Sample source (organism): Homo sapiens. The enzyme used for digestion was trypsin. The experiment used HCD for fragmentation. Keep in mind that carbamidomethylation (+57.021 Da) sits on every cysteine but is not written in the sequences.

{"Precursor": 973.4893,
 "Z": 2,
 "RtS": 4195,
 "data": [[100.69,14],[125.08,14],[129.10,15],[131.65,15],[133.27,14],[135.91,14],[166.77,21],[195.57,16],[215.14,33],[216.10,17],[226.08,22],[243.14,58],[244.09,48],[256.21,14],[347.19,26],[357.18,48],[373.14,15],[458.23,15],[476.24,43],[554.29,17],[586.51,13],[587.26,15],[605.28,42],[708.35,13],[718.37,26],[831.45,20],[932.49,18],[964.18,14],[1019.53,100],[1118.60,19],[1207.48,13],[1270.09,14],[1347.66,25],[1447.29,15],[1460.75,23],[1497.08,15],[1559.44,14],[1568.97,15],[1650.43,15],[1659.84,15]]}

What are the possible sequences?
LQ[Deamidated]NELDNVSTLLEEAEK, 98%

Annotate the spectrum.
129.10 (y1-H2O), 215.14 (a2), 216.10 (internal-Q[Deamidated]N-CO), 243.14 (b2), 244.09 (internal-Q[Deamidated]N), 347.19 (y3), 357.18 (b3), 373.14 (internal-Q[Deamidated]NE), 458.23 (y4-H2O), 476.24 (y4), 605.28 (y5), 718.37 (y6), 831.45 (y7), 932.49 (y8), 1019.53 (y9), 1118.60 (y10), 1347.66 (y12), 1460.75 (y13)